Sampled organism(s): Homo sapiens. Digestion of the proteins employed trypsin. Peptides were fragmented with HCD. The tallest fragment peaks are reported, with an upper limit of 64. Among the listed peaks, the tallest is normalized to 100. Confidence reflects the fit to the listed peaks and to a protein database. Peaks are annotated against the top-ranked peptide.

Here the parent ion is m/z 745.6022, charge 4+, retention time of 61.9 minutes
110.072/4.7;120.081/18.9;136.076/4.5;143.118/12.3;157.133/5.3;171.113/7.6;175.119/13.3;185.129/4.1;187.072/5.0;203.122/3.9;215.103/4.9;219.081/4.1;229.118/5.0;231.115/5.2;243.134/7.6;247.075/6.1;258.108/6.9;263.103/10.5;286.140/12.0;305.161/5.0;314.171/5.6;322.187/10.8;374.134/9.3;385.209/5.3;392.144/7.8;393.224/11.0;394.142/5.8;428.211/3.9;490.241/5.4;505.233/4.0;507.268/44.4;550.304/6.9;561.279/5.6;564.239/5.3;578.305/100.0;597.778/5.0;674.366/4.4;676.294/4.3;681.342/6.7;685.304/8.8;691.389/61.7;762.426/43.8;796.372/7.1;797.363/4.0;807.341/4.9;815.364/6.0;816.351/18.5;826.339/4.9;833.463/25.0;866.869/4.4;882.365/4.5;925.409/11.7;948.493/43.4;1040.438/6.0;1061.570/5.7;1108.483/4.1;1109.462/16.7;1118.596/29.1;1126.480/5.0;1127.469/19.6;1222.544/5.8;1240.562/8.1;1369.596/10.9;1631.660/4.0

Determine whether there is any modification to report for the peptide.
The answer is yes: deamidation on N9.

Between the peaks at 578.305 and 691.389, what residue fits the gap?
The gap comes to 113.084. The residue that fits is leucine or isoleucine (L/I), residue mass 113.084.

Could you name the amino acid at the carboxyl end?
Arginine, R.

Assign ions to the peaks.
175.119 is y1 +R, 322.187 is y2 +F, 393.224 is y3 +A, 507.268 is y4 +N, 578.305 is y5 +A, 691.389 is y6 +I, 762.426 is y7 +A, 833.463 is y8 +A, 948.493 is y9 +D, 1061.570 is y10 +I, 1118.596 is y11 +G, 215.103 is b2 +VD, 314.171 is b3 +V, 550.304 is b5 +VH, 681.342 is b6 +M, 796.372 is b7 +D, 925.409 is b8 +E, 1040.438 is b9 +N(+0.98), 1127.469 is b10 +S, 564.239 is b10^2, 1240.562 is b11 +L, 1369.596 is b12 +E, 685.304 is b12^2, 816.351 is b14^2 +FD, 305.161 is y2-NH3, 490.241 is y4-NH3, 561.279 is y5-NH3, 674.366 is y6-NH3, 1109.462 is b10-H2O, 1222.544 is b11-H2O, 676.294 is b12-H2O^2, 807.341 is b14-H2O^2, 143.118 is int GI-CO, 157.133 is int AI-CO, 171.113 is int GI, 185.129 is int AI, 187.072 is int DA, 203.122 is int MV-CO, 219.081 is int MD-CO, 229.118 is int ID, 231.115 is int MV, 243.134 is int LE, 247.075 is int MD, 258.108 is int DAA, 263.103 is int FD, 286.140 is int GID, 374.134 is int EFD-H2O, 385.209 is int VGID, 392.144 is int EFD, 394.142 is int FDM, 505.233 is int LEFD, 110.072 is immonium H, 120.081 is immonium F

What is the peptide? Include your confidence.
1. VDVVHMDEN(+0.98)SLEFDMVGIDAAIANAFR, 99%

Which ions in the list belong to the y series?
y1, y2, y3, y4, y5, y6, y7, y8, y9, y10 and y11.

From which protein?
DNA-directed RNA polymerases I and III subunit RPAC1 (POLR1C, O15160), residues 51 to 77.

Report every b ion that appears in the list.
b2, b3, b5, b6, b7, b8, b9, b10, b11, b12 and b14.

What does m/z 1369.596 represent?
For m/z 1369.596, the assignment is b12: the first 12 residues (VDVVHMDENSLE), charge 1+.